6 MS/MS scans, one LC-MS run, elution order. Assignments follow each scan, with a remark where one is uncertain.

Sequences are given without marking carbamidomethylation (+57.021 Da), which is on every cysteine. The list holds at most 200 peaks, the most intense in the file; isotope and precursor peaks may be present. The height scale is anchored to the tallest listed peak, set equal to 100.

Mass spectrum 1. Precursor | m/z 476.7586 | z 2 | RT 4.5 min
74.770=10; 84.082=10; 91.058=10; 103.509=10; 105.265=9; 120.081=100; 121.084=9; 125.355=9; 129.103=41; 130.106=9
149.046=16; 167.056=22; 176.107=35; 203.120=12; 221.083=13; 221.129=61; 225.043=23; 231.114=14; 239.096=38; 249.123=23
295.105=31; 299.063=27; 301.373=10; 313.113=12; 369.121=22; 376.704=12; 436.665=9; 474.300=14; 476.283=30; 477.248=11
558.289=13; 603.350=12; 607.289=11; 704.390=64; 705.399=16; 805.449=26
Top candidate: FTTEQKAK 85% or none of these 15%
Peak annotations: imm(F) (120.081); y6 (704.390); a2 (221.129); y1-H2O (129.103); y7 (805.449); b2 (249.123); y6 iso1 (705.399); b2-H2O (231.114); y4 (474.300); y5 (603.350); imm(K-NH3) (84.082); y1-H2O iso1 (130.106); imm(F) iso1 (121.084)

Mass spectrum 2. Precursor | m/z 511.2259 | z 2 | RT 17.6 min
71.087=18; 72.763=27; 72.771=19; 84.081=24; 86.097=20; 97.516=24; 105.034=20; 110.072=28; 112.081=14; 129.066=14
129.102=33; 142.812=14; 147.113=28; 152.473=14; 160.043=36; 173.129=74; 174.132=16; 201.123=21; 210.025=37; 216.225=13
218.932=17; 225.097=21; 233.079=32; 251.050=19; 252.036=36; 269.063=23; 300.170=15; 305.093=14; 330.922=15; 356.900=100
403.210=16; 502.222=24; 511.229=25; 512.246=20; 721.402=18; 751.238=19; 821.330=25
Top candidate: none found

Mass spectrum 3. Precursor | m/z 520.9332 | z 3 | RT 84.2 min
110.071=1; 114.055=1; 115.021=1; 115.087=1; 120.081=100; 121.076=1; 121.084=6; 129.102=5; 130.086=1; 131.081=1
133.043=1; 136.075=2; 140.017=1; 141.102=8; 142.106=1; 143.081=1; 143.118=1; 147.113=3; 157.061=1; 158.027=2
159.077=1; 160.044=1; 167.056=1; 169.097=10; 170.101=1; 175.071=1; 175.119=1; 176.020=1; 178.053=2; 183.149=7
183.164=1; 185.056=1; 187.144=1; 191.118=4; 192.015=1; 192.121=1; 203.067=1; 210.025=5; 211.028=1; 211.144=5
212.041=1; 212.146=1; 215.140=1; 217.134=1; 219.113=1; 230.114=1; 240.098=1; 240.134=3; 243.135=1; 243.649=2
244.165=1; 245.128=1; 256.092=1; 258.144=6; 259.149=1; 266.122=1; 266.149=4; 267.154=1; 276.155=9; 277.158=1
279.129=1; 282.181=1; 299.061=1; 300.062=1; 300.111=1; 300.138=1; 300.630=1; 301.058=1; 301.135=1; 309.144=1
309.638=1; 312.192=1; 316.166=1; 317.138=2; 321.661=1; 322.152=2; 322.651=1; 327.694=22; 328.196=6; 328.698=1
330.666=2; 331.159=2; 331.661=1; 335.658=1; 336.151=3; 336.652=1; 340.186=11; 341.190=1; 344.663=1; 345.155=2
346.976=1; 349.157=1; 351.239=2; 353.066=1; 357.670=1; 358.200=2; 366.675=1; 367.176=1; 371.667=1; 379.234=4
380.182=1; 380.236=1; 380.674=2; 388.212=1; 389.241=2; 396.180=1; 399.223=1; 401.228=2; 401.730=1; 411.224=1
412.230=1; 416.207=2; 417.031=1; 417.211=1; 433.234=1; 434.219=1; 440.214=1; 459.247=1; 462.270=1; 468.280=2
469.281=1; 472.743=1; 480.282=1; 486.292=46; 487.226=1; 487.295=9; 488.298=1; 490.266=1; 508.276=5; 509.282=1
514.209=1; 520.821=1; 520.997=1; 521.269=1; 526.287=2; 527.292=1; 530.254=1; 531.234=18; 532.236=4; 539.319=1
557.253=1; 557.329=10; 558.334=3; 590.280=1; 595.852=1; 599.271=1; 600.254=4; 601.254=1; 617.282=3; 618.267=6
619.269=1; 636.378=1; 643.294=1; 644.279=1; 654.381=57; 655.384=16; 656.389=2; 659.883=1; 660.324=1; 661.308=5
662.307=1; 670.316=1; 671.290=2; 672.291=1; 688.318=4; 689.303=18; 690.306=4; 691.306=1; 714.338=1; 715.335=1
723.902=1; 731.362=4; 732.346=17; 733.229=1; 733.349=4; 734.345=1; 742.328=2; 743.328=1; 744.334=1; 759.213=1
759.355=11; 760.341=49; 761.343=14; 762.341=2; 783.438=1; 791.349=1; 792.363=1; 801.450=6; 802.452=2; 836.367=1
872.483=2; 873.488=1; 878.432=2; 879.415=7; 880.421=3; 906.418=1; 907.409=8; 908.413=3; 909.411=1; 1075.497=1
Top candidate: none found

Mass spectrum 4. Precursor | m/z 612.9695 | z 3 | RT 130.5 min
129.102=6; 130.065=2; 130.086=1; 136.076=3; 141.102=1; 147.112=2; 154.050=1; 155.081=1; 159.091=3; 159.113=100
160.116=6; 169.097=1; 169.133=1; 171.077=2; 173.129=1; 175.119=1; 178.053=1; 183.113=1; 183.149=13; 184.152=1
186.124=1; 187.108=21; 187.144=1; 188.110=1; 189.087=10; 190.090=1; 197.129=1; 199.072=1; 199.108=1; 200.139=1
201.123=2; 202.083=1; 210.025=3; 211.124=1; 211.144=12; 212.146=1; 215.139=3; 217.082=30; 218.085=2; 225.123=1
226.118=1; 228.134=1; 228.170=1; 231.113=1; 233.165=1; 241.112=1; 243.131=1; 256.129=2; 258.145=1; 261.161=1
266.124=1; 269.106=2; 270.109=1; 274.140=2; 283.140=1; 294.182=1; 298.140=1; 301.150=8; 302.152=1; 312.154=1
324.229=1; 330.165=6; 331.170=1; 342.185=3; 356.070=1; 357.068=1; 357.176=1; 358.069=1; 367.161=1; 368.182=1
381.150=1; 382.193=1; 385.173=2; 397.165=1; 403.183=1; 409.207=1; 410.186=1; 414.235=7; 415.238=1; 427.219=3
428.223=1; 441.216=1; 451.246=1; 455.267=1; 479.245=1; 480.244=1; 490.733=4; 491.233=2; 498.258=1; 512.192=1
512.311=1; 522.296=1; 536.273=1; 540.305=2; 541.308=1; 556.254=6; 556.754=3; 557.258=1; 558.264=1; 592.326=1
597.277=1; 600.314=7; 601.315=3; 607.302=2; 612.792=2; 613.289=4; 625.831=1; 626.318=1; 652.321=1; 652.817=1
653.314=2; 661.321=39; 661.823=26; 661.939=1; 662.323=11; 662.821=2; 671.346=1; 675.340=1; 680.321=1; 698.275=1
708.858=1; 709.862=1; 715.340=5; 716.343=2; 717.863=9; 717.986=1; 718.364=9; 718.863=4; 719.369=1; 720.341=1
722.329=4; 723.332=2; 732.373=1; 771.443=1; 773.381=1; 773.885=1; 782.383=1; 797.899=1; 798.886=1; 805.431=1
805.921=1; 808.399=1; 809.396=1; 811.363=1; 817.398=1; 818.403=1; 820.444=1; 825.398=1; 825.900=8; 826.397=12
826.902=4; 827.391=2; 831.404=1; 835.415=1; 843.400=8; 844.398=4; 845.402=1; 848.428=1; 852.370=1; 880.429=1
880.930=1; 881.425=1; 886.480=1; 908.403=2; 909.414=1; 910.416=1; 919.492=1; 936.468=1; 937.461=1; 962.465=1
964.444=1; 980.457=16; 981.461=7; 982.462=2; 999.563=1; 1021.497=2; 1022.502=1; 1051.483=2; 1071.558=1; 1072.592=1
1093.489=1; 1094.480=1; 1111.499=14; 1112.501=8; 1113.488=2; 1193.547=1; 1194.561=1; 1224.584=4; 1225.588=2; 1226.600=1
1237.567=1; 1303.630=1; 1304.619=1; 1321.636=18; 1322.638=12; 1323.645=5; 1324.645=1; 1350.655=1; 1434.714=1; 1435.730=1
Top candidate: no confident match

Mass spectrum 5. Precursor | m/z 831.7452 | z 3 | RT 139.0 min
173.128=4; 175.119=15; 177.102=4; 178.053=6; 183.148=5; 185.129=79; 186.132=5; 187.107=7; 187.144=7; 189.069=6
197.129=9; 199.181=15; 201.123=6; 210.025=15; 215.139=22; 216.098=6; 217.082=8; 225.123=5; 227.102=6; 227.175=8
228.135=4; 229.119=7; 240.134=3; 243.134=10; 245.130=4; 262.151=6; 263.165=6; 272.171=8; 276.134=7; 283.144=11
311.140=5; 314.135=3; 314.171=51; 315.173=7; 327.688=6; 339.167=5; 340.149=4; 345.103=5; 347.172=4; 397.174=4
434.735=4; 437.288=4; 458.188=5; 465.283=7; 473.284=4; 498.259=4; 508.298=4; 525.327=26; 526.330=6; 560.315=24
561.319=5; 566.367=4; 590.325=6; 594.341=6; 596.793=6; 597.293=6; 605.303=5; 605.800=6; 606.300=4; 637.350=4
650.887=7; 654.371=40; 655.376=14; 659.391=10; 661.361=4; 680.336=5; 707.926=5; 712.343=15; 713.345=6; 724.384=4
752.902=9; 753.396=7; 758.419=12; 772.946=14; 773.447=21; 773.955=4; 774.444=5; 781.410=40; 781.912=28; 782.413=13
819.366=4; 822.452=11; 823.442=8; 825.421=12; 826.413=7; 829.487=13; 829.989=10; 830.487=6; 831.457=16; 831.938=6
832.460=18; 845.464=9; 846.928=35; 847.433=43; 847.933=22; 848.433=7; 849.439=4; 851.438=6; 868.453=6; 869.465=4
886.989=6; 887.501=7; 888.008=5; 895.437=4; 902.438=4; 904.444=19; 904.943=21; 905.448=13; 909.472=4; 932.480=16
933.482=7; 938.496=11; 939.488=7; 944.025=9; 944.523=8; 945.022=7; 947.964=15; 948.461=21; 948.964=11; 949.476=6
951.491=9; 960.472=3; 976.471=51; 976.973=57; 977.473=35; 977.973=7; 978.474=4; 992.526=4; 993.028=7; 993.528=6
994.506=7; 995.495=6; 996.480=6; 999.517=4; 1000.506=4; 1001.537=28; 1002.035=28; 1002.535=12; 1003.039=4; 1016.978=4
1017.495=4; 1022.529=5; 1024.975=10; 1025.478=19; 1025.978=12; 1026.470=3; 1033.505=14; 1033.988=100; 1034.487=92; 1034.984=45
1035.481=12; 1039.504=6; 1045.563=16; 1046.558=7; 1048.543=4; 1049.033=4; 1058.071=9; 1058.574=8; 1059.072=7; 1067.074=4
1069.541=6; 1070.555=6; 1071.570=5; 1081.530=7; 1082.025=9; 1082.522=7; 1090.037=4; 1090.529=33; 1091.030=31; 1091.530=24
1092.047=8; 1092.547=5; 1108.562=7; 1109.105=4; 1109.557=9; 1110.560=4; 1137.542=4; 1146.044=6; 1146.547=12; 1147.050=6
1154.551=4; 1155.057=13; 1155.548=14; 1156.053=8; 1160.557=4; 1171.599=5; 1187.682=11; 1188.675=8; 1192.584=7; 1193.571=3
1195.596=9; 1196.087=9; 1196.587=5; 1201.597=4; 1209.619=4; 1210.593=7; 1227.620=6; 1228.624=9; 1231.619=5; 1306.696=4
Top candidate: none found

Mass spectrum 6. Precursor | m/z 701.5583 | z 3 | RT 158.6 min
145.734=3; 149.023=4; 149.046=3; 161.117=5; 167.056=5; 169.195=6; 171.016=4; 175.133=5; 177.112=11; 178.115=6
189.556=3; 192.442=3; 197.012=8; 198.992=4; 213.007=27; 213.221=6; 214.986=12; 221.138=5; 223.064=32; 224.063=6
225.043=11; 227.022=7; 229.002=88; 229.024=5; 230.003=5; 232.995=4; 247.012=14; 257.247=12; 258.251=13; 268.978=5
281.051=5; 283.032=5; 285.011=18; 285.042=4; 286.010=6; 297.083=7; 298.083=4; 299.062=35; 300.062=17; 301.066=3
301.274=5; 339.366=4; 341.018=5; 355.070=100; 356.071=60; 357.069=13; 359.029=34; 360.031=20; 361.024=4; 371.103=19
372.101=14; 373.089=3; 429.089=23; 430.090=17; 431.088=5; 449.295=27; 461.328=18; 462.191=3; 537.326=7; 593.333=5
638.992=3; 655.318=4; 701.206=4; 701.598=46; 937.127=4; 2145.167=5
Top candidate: not identified

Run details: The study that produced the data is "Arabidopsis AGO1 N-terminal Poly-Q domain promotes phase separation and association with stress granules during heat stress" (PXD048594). The sample was sourced from Arabidopsis thaliana. Sample details: material: seedlings, GFP immunoprecipitate. The protease used was trypsin. Spectra were acquired on Q Exactive Plus.